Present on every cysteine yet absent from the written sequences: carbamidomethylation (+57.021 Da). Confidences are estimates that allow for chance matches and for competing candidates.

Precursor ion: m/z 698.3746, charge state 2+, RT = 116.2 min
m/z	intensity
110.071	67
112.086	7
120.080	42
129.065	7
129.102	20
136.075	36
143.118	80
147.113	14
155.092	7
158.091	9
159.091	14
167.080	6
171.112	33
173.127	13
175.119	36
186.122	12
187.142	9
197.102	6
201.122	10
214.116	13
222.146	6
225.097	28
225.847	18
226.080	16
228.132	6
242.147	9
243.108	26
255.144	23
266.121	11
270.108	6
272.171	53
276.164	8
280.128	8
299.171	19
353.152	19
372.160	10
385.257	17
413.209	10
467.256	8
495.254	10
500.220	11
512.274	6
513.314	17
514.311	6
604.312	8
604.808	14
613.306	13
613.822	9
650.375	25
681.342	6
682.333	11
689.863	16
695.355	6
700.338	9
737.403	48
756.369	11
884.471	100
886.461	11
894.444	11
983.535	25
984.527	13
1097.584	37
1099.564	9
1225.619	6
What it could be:
  GLQNVFSHQLPR [almost certain]
Modified residues: none; Molecular formula: C62H98N20O17; Calculated mass: 1394.7419 Da; Precursor error: -5.2 ppm; Neutral mass: 1394.735 Da; Peptide ends: one end was not made by the enzyme; Residues the ladder does not order: G1-L2
Interpreted peaks: 884.471 (y7) | 143.118 (a2) | 110.071 (immonium H) | 272.171 (y2) | 737.403 (y6) | 120.080 (immonium F) | 1097.584 (y9) | 175.119 (y1) | 171.112 (b2) | 225.097 (internal SH) | 243.108 (internal QN) | 983.535 (y8) | 650.375 (y5) | 255.144 (y2-17) | 299.171 (b3) | 385.257 (y3) | 513.314 (y4) | 689.863 (precursor-17^2+) | 604.808 (y10-17^2+) | 214.116 (internal NV) | 186.122 (internal NV-28) | 500.220 (internal FSHQ) | 413.209 (b4) | 495.254 (b5-17) | 158.091 (y1-17) | 242.147 (internal LQ) | 604.312 (y10-18^2+) | 112.086 (immonium R-17) | 197.102 (internal SH-28) | 512.274 (b5)

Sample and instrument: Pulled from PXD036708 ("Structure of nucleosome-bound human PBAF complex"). In terms of species, the sample is from Homo sapiens. Peptides were produced with trypsin as the protease. MS/MS on Q Exactive, fragmentation by HCD.